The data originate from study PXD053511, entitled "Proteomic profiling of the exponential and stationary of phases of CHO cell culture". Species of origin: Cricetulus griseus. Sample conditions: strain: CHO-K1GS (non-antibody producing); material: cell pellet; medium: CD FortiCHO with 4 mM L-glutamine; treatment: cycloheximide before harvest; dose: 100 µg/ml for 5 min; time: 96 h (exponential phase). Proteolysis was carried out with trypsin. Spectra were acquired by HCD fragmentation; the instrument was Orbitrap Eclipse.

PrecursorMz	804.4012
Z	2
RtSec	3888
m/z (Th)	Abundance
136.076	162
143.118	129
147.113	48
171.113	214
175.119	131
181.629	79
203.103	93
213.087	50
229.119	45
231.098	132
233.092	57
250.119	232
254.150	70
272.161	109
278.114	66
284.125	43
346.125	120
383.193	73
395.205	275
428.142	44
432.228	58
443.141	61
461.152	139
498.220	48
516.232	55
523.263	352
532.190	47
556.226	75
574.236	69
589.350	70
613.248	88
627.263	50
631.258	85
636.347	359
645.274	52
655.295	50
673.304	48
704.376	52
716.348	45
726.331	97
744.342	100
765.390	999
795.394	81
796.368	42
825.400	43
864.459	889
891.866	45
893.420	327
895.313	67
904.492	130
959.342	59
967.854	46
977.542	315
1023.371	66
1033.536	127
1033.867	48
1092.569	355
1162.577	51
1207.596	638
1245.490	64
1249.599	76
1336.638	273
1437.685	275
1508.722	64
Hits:
1. VATEDDLVEIQGYR (prob. 0.99)
Modifications: none
Theoretical neutral mass: 1606.7839 Da
Mass error: +2.5 ppm
Precursor neutral mass: 1606.788 Da
Peak identities: immonium Y (136.08), a2 (143.12), b2 (171.11), y1 (175.12), internal TE-CO (203.10), internal TE-H2O (213.09), internal DL (229.12), internal TE (231.10), b3-H2O (254.15), b3 (272.16), internal TED (346.13), b4-H2O (383.19), y3 (395.21), internal TEDD (461.15), b5-H2O (498.22), b5 (516.23), y4 (523.26), b6-H2O (613.25), b6 (631.26), y5 (636.35), a7 (716.35), b7-H2O (726.33), b7 (744.34), y6 (765.39), p-H2O(2+) (795.39), b8-H2O (825.40), y7 (864.46), y8 (977.54), y9 (1092.57), y10 (1207.60), y11 (1336.64), y12 (1437.69), y13 (1508.72)